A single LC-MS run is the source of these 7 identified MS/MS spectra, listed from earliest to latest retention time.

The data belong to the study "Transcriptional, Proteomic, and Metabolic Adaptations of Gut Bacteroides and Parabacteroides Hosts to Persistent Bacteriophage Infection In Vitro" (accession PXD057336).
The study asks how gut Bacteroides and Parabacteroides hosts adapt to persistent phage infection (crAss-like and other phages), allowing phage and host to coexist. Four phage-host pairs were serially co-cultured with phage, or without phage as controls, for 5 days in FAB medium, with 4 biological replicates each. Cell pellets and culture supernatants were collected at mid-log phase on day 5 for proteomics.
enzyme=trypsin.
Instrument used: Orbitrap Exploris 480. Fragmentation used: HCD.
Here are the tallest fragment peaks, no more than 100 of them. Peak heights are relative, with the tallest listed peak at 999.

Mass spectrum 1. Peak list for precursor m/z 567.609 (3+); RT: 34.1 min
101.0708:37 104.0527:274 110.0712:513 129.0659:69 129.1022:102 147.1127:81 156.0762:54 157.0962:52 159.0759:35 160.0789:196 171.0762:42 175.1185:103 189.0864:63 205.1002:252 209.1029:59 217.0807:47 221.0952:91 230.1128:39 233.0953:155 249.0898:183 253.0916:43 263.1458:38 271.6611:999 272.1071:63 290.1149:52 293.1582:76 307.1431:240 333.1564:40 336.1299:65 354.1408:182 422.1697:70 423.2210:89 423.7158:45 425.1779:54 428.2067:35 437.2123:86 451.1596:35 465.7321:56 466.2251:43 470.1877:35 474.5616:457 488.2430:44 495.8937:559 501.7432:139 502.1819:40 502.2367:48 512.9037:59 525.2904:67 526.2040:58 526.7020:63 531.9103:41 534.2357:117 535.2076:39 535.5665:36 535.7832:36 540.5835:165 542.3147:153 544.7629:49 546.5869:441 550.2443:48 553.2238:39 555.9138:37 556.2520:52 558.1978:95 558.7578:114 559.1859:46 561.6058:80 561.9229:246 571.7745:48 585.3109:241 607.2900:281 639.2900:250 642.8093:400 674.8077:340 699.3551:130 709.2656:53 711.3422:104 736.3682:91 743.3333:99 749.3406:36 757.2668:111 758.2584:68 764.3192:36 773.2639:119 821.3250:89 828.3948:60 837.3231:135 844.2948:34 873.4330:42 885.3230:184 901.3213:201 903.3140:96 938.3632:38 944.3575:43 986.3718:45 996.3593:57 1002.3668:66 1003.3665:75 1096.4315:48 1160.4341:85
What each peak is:
* 175.12 = y1 +R
* 585.31 = y5
* 293.16 = y5++
* 699.36 = y6 +N
* 828.39 = y7 +E
* 736.37 = b6
* 873.43 = b7 +H
* 437.21 = b7++
* 501.74 = b8++ +E
* 558.76 = b9++ +N
* 607.29 = b10++ +P
* 749.34 = y12-NH3++
* 428.21 = b7-H2O++
* 550.24 = b9-NH3++
* 561.61 = prec-H2O+++
* 561.92 = prec-NH3+++
* 101.07 = Imm-Q
* 110.07 = Imm-H
Top candidate: SVREYTHENPQANR
Est. probability: 0.90
Residues whose order the peaks leave open: S1-T6, Q11-N13
Likely co-fragmented peptide: MTGAGM(+15.99)M(+15.99)DC(+57.02)K (2+, m/z 567.21): y1 147.11, b2 233.10, b3 290.11, y2 307.14, y3 422.17, y6 773.26, y7 844.29, y8 901.32, y9 1002.37

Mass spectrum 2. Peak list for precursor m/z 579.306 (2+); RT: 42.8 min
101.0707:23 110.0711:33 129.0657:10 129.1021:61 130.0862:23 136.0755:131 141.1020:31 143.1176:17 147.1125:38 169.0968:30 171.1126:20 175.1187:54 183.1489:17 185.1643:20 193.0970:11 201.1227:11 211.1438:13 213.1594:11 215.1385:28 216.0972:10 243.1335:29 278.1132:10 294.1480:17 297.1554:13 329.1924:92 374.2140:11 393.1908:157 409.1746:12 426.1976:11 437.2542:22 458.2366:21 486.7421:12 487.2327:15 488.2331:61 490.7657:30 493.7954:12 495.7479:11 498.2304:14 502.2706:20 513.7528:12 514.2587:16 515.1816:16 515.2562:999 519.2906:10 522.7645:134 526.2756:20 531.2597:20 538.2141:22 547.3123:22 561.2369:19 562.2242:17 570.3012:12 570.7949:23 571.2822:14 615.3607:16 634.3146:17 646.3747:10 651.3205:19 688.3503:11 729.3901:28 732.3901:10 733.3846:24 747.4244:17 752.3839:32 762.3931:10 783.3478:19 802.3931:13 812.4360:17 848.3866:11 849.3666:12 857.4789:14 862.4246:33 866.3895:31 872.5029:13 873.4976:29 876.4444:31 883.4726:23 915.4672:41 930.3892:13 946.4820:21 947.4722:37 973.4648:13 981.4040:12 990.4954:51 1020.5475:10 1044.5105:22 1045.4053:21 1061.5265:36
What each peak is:
* 175.12 = y1 +R
* 374.21 = y3 +AQ
* 502.27 = y4 +Q
* 615.36 = y5 +I
* 762.39 = y6 +M(+15.99)
* 876.44 = y7 +N
* 947.47 = y8 +A
* 1044.51 = y9 +P
* 522.76 = y9++
* 211.14 = b2 +LP
* 812.44 = y7-CH4SO
* 883.47 = y8-CH4SO
* 490.77 = y9-CH4SO++
* 514.26 = y9-NH3++
* 183.15 = a2
* 547.31 = prec-CH4SO++
* 570.30 = prec-H2O++
* 570.79 = prec-NH3++
* 101.07 = Imm-Q
Top candidate: LPANM(+15.99)IQAQR
Est. probability: 0.90
Residues whose order the peaks leave open: A8-Q9

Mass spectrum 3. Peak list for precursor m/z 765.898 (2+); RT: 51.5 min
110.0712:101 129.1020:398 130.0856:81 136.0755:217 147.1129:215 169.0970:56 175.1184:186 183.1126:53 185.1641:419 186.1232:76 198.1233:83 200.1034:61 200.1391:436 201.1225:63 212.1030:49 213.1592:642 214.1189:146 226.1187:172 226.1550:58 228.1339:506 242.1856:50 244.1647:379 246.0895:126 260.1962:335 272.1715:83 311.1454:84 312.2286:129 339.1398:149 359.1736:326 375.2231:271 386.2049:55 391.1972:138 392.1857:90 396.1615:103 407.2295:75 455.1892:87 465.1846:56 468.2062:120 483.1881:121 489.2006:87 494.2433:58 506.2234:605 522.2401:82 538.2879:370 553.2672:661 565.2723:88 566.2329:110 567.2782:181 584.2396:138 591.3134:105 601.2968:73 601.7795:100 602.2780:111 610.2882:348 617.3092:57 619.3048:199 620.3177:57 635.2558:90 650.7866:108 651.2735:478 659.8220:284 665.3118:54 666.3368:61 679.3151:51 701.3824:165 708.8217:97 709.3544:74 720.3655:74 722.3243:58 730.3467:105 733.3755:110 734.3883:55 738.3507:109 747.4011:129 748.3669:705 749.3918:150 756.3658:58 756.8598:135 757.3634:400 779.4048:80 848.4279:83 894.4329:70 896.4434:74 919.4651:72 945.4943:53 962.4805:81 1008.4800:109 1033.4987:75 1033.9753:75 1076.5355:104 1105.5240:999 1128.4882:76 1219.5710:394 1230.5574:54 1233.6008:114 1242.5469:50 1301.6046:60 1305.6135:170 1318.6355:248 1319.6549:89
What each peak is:
* 175.12 = y1 +R
* 779.40 = y6
* 894.43 = y7 +D
* 1008.48 = y8 +N
* 1105.52 = y9 +P
* 553.27 = y9++
* 1219.57 = y10 +N
* 610.29 = y10++
* 1318.64 = y11 +V
* 659.82 = y11++
* 709.35 = y12++ +V
* 213.16 = b2 +LV
* 312.23 = b3 +V
* 601.78 = y10-NH3++
* 1301.60 = y11-NH3
* 734.39 = b7-H2O
* 185.16 = a2
* 602.28 = y10-NH3++ isotope
Top candidate: LVVNPNDEEAFKR
Est. probability: 0.99
Residues whose order the peaks leave open: E8-K12

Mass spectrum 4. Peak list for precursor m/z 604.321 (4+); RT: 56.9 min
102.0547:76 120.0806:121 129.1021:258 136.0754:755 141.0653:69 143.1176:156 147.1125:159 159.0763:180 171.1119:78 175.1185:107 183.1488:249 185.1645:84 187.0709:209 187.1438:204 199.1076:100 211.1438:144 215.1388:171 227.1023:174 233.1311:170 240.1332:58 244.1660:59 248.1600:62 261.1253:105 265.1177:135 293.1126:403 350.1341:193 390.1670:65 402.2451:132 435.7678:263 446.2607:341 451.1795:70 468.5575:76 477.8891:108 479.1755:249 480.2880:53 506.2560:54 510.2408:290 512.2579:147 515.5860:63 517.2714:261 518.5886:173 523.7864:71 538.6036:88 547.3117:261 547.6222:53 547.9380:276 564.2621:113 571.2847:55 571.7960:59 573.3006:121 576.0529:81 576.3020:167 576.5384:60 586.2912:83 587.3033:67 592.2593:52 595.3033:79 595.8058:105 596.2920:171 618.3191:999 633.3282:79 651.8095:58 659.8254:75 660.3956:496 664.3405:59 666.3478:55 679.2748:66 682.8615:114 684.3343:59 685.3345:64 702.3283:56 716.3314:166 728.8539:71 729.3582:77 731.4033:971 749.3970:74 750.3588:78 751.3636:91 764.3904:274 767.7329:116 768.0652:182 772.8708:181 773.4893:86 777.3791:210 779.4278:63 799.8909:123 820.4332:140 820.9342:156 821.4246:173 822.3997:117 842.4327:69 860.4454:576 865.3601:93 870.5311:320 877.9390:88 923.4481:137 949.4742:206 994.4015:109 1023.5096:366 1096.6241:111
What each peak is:
* 147.11 = y1 +K
* 248.16 = y2 +T
* 446.26 = y4 +PT
* 547.31 = y5 +T
* 660.40 = y6 +I
* 870.53 = y8 +PI
* 435.77 = y8++
* 1096.62 = y10 +PE
* 767.73 = y20+++
* 576.05 = y20++++
* 211.14 = b2 +LP
* 586.29 = b10++
* 659.83 = b11++ +F
* 772.87 = b13++ +PE
* 515.59 = b13+++
* 547.94 = b14+++ +P
* 877.94 = b15++ +I
* 129.10 = y1-H2O
* 183.15 = a2
* 102.05 = Imm-E
* 120.08 = Imm-F
* 576.30 = y20++++ isotope
* 768.07 = y20+++ isotope
Top candidate: LPEGM(+15.99)KENQKFPEPIITPTTK
Est. probability: 0.99
Taxon: Bacteroides intestinalis | Residues whose order the peaks leave open: E3-K10, P12-E13, P18-T19
Likely co-fragmented peptide: GEYEITDLNR (2+, m/z 605.29): y1 175.12, b2 187.07, b3 350.13, y3 402.25, b4 479.18, y4 517.27, b5 592.26, y5 618.32, y6 731.40, y7 860.45, y8 1023.51

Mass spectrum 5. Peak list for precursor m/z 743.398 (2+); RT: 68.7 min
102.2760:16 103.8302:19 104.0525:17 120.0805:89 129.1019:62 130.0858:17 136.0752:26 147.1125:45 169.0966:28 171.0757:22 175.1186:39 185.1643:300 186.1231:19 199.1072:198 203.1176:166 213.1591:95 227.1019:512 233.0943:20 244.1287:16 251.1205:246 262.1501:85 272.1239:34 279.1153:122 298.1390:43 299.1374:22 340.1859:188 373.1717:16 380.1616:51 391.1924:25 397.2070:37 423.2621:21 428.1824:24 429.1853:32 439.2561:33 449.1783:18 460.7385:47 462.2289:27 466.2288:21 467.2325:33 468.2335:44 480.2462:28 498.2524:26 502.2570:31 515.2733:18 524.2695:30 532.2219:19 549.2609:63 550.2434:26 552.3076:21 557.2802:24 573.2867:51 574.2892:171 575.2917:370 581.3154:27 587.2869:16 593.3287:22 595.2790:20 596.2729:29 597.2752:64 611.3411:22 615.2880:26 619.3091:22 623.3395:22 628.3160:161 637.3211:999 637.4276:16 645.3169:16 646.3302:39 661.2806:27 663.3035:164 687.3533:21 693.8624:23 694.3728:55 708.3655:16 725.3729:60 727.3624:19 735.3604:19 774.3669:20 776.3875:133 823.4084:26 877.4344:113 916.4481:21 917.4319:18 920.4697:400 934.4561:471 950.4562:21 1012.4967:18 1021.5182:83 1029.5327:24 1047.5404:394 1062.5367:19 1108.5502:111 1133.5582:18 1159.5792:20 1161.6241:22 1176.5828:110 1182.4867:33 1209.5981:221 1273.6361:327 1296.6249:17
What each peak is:
* 175.12 = y1 +R
* 262.15 = y2 +S
* 391.19 = y3 +E
* 462.23 = y4 +A
* 549.26 = y5 +S
* 663.30 = y6 +N
* 776.39 = y7 +L
* 877.43 = y8 +T
* 934.46 = y9 +G
* 1047.54 = y10 +L
* 524.27 = y10++
* 1176.58 = y11 +E
* 1273.64 = y12 +P
* 637.32 = y12++
* 693.86 = y13++ +I
* 213.16 = b2 +VI
* 439.26 = b4 +PE
* 916.45 = y9-H2O
* 917.43 = y9-NH3
* 1029.53 = y10-H2O
* 515.27 = y10-H2O++
* 628.32 = y12-H2O++
* 185.16 = a2
* 199.11 = int PE-CO
* 227.10 = int PE
* 340.19 = int IPE
* 397.21 = int PELG
* 498.25 = int PELGT
* 611.34 = int PELGTL
Top candidate: VIPELGTLNSAESR
Est. probability: 0.99
Residues whose order the peaks leave open: none
Likely co-fragmented peptide: FMTSTPEAAEYLK (2+, m/z 744.35): y1 147.11, b2 279.12, b3 380.16, y3 423.26, y5 623.34, y6 694.37, y8 920.47, y9 1021.52, y10 1108.55, y11 1209.60

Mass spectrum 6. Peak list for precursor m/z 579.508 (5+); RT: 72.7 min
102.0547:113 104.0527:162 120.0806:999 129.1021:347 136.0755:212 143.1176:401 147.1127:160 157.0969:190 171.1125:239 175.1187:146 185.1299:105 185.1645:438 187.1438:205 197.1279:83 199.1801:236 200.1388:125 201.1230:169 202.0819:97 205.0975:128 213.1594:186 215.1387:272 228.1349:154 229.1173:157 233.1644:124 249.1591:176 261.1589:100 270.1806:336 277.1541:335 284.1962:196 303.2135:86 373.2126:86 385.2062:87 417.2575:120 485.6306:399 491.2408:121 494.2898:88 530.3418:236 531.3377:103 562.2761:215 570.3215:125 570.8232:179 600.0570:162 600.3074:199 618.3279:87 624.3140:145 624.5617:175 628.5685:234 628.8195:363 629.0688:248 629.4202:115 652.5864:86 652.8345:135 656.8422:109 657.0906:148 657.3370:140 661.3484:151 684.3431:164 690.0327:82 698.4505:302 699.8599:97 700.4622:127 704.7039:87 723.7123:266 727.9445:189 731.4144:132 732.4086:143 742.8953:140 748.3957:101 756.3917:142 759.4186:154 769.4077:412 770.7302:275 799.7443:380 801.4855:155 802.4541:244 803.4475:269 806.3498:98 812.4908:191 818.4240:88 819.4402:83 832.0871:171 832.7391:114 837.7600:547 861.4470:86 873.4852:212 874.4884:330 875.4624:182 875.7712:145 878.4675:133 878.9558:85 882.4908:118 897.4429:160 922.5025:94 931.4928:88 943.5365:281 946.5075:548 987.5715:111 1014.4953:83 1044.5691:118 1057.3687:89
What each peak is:
* 175.12 = y1 +R
* 303.21 = y2 +K
* 417.26 = y3 +N
* 530.34 = y4 +I
* 801.49 = y7 +TAV
* 727.94 = y13++
* 485.63 = y13+++
* 770.73 = y22+++
* 799.74 = y23+++ +S
* 837.76 = y24+++ +N
* 157.10 = b2 +VG
* 270.18 = b3 +L
* 129.10 = a2
* 202.08 = int SGG
* 284.20 = int GLI
* 385.21 = int DAVV
* 102.05 = Imm-E
Top candidate: VGLINSGGESHGESDLRDAVVTAVINKR
Est. probability: 0.90
Residues whose order the peaks leave open: V1-G2, G7-D15, L16-V21, T22-V24

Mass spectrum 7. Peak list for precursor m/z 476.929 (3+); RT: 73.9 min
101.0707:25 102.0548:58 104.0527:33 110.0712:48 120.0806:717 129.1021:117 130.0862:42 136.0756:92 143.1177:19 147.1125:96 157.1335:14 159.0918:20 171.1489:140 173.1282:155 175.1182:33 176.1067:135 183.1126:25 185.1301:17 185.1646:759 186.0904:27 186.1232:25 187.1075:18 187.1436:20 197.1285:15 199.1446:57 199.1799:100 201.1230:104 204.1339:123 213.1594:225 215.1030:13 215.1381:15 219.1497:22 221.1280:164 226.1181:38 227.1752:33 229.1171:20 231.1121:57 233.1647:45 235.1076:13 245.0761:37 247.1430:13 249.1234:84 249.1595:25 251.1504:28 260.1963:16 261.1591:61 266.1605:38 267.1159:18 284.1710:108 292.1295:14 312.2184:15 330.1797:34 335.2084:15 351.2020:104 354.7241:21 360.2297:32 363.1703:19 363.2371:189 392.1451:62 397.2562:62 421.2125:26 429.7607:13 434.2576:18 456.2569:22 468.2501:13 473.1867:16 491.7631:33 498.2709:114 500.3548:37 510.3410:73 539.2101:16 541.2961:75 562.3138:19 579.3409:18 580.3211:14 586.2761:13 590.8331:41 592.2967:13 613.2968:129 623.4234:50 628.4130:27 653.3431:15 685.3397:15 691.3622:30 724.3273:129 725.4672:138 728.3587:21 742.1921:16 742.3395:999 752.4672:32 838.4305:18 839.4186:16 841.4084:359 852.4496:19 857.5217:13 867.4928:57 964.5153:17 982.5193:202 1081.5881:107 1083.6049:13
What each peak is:
* 147.11 = y1 +K
* 284.17 = y2 +H
* 397.26 = y3 +I
* 510.34 = y4 +L
* 623.42 = y5 +L
* 312.22 = y5++
* 752.47 = y6 +E
* 867.49 = y7 +D
* 982.52 = y8 +D
* 491.76 = y8++
* 1081.59 = y9 +V
* 541.30 = y9++
* 590.83 = y10++ +V
* 249.12 = b2 +FT
* 129.10 = y1-H2O
* 130.09 = y1-NH3
* 266.16 = y2-H2O
* 964.52 = y8-H2O
* 231.11 = b2-H2O
* 330.18 = b3-H2O
* 221.13 = a2
* 473.19 = int DDEL
* 102.05 = Imm-E
* 110.07 = Imm-H
* 120.08 = Imm-F
Top candidate: FTVVDDELLIHK
Est. probability: 0.99
Residues whose order the peaks leave open: F1-T2
Likely co-fragmented peptide: LVEDFFGK (2+, m/z 477.75): y2 204.13, b2 213.16, y3 351.20, y4 498.27, y5 613.30, y6 742.34, y7 841.41